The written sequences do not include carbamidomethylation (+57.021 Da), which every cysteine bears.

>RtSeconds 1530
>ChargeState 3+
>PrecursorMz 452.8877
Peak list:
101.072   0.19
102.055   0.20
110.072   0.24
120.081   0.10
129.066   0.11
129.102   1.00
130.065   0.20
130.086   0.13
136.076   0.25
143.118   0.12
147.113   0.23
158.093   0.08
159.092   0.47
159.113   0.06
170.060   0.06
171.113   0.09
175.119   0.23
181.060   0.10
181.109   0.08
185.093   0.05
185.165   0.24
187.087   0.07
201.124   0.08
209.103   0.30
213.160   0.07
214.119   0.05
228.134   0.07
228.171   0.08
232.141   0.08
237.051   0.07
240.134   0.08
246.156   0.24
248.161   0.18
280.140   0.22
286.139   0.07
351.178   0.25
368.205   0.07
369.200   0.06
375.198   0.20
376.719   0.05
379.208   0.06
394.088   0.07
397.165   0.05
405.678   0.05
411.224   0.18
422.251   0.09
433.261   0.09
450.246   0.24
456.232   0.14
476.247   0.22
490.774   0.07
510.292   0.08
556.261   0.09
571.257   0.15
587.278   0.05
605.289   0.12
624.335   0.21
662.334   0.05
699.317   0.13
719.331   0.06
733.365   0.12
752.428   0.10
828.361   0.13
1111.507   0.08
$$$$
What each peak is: 147.113 y1; 248.161 y2; 411.224 y3; 510.292 y4; 624.335 y5; 752.428 y6; 376.719 y6++; 433.261 y7++; 490.774 y8++; 129.102 y1-H2O; 130.086 y1-NH3; 368.205 y6-NH3++; 136.076 immonium Y
Potential peptides:
1. NM(ox)DDIKNVYTK (prob. 99%)
Modified residues: oxidation on M2
Share of listed intensity explained: 29%
Cleavages seen: 8 of 10
Observed mass: 1355.641 Da
Further peaks fit a co-eluting peptide: GAVIVKEPSVEQDSHGR [z=4] - 129.066 b2; 175.119 y1; 228.134 b3; 232.141 y2; 369.200 y3; 456.232 y4; 571.257 y5; 699.317 y6; 828.361 y7; 1111.507 y10

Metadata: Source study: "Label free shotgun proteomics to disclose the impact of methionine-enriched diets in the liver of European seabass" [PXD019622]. The sample originates from Dicentrarchus labrax. Sample details: material: liver; time: 85 days of feeding. Digestion of the proteins employed trypsin. What were the spectra measured on? Q Exactive.